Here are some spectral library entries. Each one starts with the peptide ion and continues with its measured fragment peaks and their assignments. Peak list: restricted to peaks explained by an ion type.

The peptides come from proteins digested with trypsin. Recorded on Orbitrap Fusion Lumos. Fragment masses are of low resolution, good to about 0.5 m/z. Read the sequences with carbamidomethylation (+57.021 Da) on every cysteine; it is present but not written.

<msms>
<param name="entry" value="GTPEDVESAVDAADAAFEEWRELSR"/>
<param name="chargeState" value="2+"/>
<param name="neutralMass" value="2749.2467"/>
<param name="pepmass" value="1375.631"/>
<peak_list>
<ion mz="375.3" intensity="4" ann="y3"/>
<ion mz="482.3" intensity="4" ann="b5-H2O"/>
<ion mz="504.4" intensity="3" ann="y4"/>
<ion mz="581.3" intensity="4" ann="b6-H2O"/>
<ion mz="599.4" intensity="3" ann="b6"/>
<ion mz="643.4" intensity="2" ann="y5-NH3"/>
<ion mz="710.5" intensity="4" ann="b7-H2O"/>
<ion mz="728.4" intensity="4" ann="b7"/>
<ion mz="797.4" intensity="3" ann="b8-H2O"/>
<ion mz="815.5" intensity="3" ann="b8"/>
<ion mz="826.2" intensity="85" ann="y14++"/>
<ion mz="846.5" intensity="13" ann="y6"/>
<ion mz="868.5" intensity="5" ann="b9-H2O"/>
<ion mz="883.6" intensity="5" ann="y15++"/>
<ion mz="886.4" intensity="5" ann="b9"/>
<ion mz="967.5" intensity="8" ann="b10-H2O"/>
<ion mz="975.6" intensity="9" ann="y7"/>
<ion mz="985.6" intensity="5" ann="b10"/>
<ion mz="1012.3" intensity="26" ann="y18++"/>
<ion mz="1076.8" intensity="7" ann="y19++"/>
<ion mz="1082.6" intensity="4" ann="b11-H2O"/>
<ion mz="1087.6" intensity="3" ann="y8-NH3"/>
<ion mz="1100.6" intensity="13" ann="b11"/>
<ion mz="1126.4" intensity="88" ann="y20++"/>
<ion mz="1183.8" intensity="15" ann="y21++"/>
<ion mz="1224.6" intensity="3" ann="b13-H2O"/>
<ion mz="1234.7" intensity="5" ann="y9-NH3"/>
<ion mz="1242.7" intensity="2" ann="b13"/>
<ion mz="1251.8" intensity="3" ann="y9"/>
<ion mz="1322.8" intensity="4" ann="y10"/>
<ion mz="1339.6" intensity="2" ann="b14-H2O"/>
<ion mz="1357.7" intensity="19" ann="b14"/>
<ion mz="1367.0" intensity="100" ann="precursor-H2O++"/>
<ion mz="1393.7" intensity="71" ann="y11"/>
<ion mz="1491.8" intensity="7" ann="y12-NH3"/>
<ion mz="1508.8" intensity="4" ann="y12"/>
<ion mz="1562.8" intensity="4" ann="y13-NH3"/>
<ion mz="1579.9" intensity="4" ann="y13"/>
<ion mz="1632.8" intensity="8" ann="y14-H2O"/>
<ion mz="1650.8" intensity="45" ann="y14"/>
<ion mz="1748.9" intensity="9" ann="y15-NH3"/>
<ion mz="1765.9" intensity="4" ann="y15"/>
<ion mz="1847.9" intensity="5" ann="y16-NH3"/>
<ion mz="1864.9" intensity="3" ann="y16"/>
<ion mz="1904.9" intensity="2" ann="b19"/>
<ion mz="1919.0" intensity="3" ann="y17-NH3"/>
</peak_list>
</msms>
Chance of being right: 0.99

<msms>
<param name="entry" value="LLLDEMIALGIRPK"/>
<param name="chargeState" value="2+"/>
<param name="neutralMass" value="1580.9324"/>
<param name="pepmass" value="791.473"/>
<peak_list>
<ion mz="400.7" intensity="11" ann="y3"/>
<ion mz="513.6" intensity="8" ann="y4"/>
<ion mz="553.5" intensity="3" ann="y5-NH3"/>
<ion mz="556.5" intensity="7" ann="a5"/>
<ion mz="566.5" intensity="3" ann="b5-H2O"/>
<ion mz="570.6" intensity="51" ann="y5"/>
<ion mz="584.5" intensity="11" ann="b5"/>
<ion mz="622.1" intensity="9" ann="y11++"/>
<ion mz="666.6" intensity="3" ann="y6-NH3"/>
<ion mz="678.9" intensity="24" ann="y12++"/>
<ion mz="683.7" intensity="40" ann="y6"/>
<ion mz="687.6" intensity="4" ann="a6"/>
<ion mz="697.5" intensity="4" ann="b6-H2O"/>
<ion mz="715.5" intensity="17" ann="b6"/>
<ion mz="735.4" intensity="12" ann="y13++"/>
<ion mz="737.6" intensity="3" ann="y7-NH3"/>
<ion mz="754.7" intensity="100" ann="y7"/>
<ion mz="828.6" intensity="6" ann="b7"/>
<ion mz="850.7" intensity="3" ann="y8-NH3"/>
<ion mz="867.7" intensity="70" ann="y8"/>
<ion mz="871.6" intensity="9" ann="a8"/>
<ion mz="881.6" intensity="3" ann="b8-H2O"/>
<ion mz="899.6" intensity="8" ann="b8"/>
<ion mz="981.7" intensity="4" ann="y9-NH3"/>
<ion mz="998.8" intensity="63" ann="y9"/>
<ion mz="1012.7" intensity="3" ann="b9"/>
<ion mz="1069.7" intensity="3" ann="b10"/>
<ion mz="1109.8" intensity="7" ann="y10-H2O"/>
<ion mz="1127.8" intensity="48" ann="y10"/>
<ion mz="1224.8" intensity="2" ann="y11-H2O"/>
<ion mz="1242.8" intensity="100" ann="y11"/>
<ion mz="1338.9" intensity="17" ann="b12"/>
<ion mz="1355.9" intensity="90" ann="y12"/>
<ion mz="1468.9" intensity="6" ann="y13"/>
</peak_list>
</msms>
Chance of being right: 0.99

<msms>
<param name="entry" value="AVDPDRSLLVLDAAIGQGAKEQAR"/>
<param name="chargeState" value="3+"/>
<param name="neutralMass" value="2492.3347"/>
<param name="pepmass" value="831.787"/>
<peak_list>
<ion mz="286.3" intensity="4" ann="b3"/>
<ion mz="472.8" intensity="17" ann="y9++"/>
<ion mz="484.3" intensity="11" ann="b9++"/>
<ion mz="503.3" intensity="7" ann="y4"/>
<ion mz="529.5" intensity="17" ann="y10++"/>
<ion mz="534.0" intensity="21" ann="b10++"/>
<ion mz="565.1" intensity="9" ann="y11++"/>
<ion mz="590.6" intensity="8" ann="b11++"/>
<ion mz="600.3" intensity="9" ann="y12++"/>
<ion mz="631.5" intensity="9" ann="y5"/>
<ion mz="648.1" intensity="29" ann="b12++"/>
<ion mz="666.4" intensity="9" ann="y19+++"/>
<ion mz="683.7" intensity="22" ann="b13++"/>
<ion mz="702.4" intensity="11" ann="y6"/>
<ion mz="737.1" intensity="51" ann="y21+++"/>
<ion mz="759.5" intensity="33" ann="y7"/>
<ion mz="854.5" intensity="9" ann="b8"/>
<ion mz="870.5" intensity="8" ann="y8-NH3"/>
<ion mz="887.5" intensity="22" ann="y8"/>
<ion mz="927.6" intensity="12" ann="y9-NH3"/>
<ion mz="944.5" intensity="100" ann="y9"/>
<ion mz="967.6" intensity="35" ann="b9"/>
<ion mz="1040.6" intensity="7" ann="y10-NH3"/>
<ion mz="1048.7" intensity="6" ann="b10-H2O"/>
<ion mz="1057.6" intensity="44" ann="y10"/>
<ion mz="1060.6" intensity="4" ann="b21++"/>
<ion mz="1066.6" intensity="35" ann="b10"/>
<ion mz="1104.8" intensity="8" ann="y21++"/>
<ion mz="1124.7" intensity="12" ann="b22++"/>
<ion mz="1128.6" intensity="20" ann="y11"/>
<ion mz="1179.7" intensity="12" ann="b11"/>
<ion mz="1199.7" intensity="11" ann="y12"/>
<ion mz="1294.7" intensity="23" ann="b12"/>
<ion mz="1314.7" intensity="17" ann="y13"/>
<ion mz="1365.8" intensity="13" ann="b13"/>
<ion mz="1427.9" intensity="8" ann="y14"/>
<ion mz="1436.8" intensity="39" ann="b14"/>
<ion mz="1549.9" intensity="12" ann="b15"/>
<ion mz="1607.0" intensity="7" ann="b16"/>
</peak_list>
</msms>
Chance of being right: 0.99

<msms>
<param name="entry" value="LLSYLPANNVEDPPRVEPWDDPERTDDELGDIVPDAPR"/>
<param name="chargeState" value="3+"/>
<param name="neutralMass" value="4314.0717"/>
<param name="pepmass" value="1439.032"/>
<peak_list>
<ion mz="343.2" intensity="14" ann="y3"/>
<ion mz="555.3" intensity="3" ann="y5"/>
<ion mz="740.4" intensity="21" ann="b7-H2O"/>
<ion mz="767.5" intensity="10" ann="y7"/>
<ion mz="948.3" intensity="81" ann="y17++"/>
<ion mz="996.5" intensity="43" ann="y26+++"/>
<ion mz="1005.8" intensity="18" ann="y18++"/>
<ion mz="1052.6" intensity="3" ann="y10"/>
<ion mz="1085.8" intensity="2" ann="b10"/>
<ion mz="1181.7" intensity="14" ann="y11"/>
<ion mz="1204.8" intensity="10" ann="y21++"/>
<ion mz="1296.7" intensity="10" ann="y12"/>
<ion mz="1329.8" intensity="21" ann="b12"/>
<ion mz="1433.0" intensity="12" ann="precursor-H2O+++"/>
<ion mz="1485.0" intensity="31" ann="y26-H2O++"/>
<ion mz="1494.0" intensity="100" ann="y26++"/>
<ion mz="1510.4" intensity="7" ann="b26++"/>
<ion mz="1567.7" intensity="9" ann="b27++"/>
<ion mz="1805.9" intensity="4" ann="y32-H2O++"/>
<ion mz="1881.1" intensity="3" ann="b33++"/>
<ion mz="1895.0" intensity="7" ann="y17"/>
<ion mz="1908.1" intensity="3" ann="b17"/>
<ion mz="1987.0" intensity="13" ann="b35++ or b18-H2O"/>
</peak_list>
</msms>
Chance of being right: 0.99